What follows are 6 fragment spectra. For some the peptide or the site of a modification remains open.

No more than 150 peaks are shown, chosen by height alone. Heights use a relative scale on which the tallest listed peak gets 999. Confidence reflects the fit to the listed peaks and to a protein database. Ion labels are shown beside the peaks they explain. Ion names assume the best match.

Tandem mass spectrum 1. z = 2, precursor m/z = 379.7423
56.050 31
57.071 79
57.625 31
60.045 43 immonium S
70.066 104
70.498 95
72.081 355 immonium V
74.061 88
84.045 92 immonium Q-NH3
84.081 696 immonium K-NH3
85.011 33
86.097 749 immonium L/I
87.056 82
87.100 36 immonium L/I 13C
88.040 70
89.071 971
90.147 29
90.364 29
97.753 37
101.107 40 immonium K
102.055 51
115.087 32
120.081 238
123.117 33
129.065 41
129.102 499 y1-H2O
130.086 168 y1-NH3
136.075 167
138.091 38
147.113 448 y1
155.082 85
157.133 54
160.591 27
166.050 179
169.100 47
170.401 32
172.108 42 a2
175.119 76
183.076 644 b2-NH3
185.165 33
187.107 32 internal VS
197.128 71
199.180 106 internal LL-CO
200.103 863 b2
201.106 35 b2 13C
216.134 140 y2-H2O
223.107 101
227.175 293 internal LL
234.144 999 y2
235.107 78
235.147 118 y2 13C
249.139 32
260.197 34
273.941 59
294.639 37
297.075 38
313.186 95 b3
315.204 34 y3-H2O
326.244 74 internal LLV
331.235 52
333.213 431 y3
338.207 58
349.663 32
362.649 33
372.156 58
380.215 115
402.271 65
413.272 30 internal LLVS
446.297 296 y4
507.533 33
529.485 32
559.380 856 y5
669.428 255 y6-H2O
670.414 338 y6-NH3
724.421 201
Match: AQLLVSK, very likely
Elemental formula: C34H63N9O10
Mass error: +0.3 ppm
Backbone bonds with an ion: 5 of 6
Order taken from the database: A1-Q2

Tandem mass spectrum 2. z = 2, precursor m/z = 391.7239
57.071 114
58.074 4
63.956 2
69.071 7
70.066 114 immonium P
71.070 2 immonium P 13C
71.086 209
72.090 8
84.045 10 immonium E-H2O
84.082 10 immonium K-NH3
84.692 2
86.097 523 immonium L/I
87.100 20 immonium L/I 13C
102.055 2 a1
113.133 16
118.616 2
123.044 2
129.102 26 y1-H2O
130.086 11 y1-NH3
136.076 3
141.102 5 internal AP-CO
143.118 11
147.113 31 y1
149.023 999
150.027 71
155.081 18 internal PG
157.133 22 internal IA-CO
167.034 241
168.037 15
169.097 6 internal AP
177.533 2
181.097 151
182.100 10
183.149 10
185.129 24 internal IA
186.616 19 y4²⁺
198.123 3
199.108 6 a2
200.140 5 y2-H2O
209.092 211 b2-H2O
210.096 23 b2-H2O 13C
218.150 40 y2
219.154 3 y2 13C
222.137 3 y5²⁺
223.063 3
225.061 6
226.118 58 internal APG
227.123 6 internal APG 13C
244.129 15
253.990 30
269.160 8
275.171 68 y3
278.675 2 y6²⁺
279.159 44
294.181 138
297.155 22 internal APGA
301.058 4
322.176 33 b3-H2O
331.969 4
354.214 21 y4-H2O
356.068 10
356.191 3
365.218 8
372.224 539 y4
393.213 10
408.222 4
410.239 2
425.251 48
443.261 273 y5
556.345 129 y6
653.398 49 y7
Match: EPIAPGAK, near certain
Elemental formula: C35H59N9O11
Mass error: -0.2 ppm
Backbone bonds with an ion: 7 of 7
Order taken from the database: none

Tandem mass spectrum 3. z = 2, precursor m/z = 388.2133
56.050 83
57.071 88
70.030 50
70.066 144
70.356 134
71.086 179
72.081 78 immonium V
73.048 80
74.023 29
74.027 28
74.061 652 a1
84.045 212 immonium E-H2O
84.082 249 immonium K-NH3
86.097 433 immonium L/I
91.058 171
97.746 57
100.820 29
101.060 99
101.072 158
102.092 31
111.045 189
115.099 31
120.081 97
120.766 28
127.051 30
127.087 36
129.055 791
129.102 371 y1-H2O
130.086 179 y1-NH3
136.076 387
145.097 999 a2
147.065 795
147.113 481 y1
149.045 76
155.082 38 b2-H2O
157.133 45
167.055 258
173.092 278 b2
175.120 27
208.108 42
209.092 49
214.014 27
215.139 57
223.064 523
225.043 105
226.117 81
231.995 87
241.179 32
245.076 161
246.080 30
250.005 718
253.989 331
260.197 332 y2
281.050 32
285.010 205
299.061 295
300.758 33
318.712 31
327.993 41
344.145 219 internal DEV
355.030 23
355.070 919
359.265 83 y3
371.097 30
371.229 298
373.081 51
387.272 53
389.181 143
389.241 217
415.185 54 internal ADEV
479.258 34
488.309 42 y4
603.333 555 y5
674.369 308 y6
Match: TADEVLK, very likely
Elemental formula: C33H58N8O13
Mass error: -0.4 ppm
Backbone bonds with an ion: 6 of 6
Organism: Flavobacterium johnsoniae
Order taken from the database: none

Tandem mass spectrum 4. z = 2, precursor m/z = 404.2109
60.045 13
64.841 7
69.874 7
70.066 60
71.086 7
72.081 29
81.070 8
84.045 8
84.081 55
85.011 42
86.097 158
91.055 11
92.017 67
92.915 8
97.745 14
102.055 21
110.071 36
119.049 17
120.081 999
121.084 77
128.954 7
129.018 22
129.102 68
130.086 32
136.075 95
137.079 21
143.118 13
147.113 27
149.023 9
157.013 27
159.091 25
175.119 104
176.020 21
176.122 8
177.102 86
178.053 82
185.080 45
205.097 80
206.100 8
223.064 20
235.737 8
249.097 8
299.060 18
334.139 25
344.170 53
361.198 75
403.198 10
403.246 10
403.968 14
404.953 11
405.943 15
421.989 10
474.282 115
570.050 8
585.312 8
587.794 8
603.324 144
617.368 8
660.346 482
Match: unidentified

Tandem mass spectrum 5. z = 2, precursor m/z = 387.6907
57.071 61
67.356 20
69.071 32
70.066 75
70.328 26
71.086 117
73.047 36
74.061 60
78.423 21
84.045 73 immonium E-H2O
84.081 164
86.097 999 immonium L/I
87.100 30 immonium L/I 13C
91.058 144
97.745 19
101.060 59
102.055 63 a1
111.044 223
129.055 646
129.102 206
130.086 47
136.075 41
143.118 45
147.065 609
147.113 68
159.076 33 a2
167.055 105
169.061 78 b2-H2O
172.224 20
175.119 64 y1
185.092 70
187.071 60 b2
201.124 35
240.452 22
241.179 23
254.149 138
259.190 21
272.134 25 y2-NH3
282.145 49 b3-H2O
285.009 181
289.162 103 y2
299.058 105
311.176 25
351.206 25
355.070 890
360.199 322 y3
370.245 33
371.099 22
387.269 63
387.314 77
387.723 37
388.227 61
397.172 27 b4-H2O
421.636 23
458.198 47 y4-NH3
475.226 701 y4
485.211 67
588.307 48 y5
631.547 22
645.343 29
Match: EGIDANR, very likely
Elemental formula: C30H51N11O13
Mass error: +0.1 ppm
Backbone bonds with an ion: 5 of 6
Organism: Flavobacterium johnsoniae
Order taken from the database: E1-G2

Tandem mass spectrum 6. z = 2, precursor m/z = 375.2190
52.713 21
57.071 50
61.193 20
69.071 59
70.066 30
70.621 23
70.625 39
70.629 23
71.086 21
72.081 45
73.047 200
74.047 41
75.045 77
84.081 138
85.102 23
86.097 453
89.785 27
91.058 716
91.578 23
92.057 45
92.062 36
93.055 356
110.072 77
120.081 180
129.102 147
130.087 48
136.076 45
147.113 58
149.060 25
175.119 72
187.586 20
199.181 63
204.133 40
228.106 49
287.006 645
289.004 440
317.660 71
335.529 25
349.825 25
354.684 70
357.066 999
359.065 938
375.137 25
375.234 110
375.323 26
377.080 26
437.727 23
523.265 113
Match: no peptide assigned

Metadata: In terms of species, the sample is from Flavobacterium johnsoniae. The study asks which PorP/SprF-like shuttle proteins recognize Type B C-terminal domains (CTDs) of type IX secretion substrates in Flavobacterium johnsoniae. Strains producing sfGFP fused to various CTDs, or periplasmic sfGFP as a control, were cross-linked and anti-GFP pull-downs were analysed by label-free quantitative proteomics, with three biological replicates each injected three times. Enzyme used for proteolysis: trypsin. Mass spectrometer: Q Exactive Plus. Where isotope peaks gave a fragment's charge, it was converted to its singly charged m/z.